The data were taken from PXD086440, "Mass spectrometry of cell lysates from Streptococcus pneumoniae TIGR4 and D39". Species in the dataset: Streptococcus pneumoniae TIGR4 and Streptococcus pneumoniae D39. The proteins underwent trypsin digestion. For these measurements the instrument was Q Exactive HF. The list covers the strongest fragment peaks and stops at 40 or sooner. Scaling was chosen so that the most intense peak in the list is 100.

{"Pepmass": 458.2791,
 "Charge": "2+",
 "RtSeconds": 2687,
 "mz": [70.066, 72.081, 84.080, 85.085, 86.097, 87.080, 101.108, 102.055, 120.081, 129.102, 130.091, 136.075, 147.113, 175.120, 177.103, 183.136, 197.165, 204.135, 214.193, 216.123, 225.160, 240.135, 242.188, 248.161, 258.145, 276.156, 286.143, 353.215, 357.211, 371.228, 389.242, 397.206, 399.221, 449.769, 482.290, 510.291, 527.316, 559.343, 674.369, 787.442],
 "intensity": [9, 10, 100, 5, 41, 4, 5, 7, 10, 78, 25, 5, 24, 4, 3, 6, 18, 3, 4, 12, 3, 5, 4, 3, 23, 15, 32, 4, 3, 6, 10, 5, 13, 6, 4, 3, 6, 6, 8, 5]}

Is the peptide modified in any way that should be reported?
No reportable modification.

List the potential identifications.
KIDGLIEK, 99%

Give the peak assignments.
mz,ion
84.080,K-NH3 immonium
85.085,K-NH3 immonium iso1
86.097,L/I immonium
101.108,a1
102.055,E immonium
129.102,y1-H2O
147.113,y1
214.193,a2
225.160,b2-NH3
242.188,b2
258.145,y2-H2O
276.156,y2
357.211,b3
371.228,y3-H2O
389.242,y3
397.206,b4-NH3
399.221,internal IDGL
449.769,precursor-NH3²⁺
510.291,b5-NH3
527.316,b5
559.343,y5
674.369,y6
787.442,y7

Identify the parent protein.
Prephenate dehydratase (SPD_1197, A0A0H2ZNC6, Streptococcus pneumoniae), residues 160 to 167.

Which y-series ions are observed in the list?
y1, y2, y3, y5, y6 and y7.

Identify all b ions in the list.
b2, b3 and b5.

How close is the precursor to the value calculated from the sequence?
The error is 0.0 ppm relative to the theoretical m/z of 458.2791.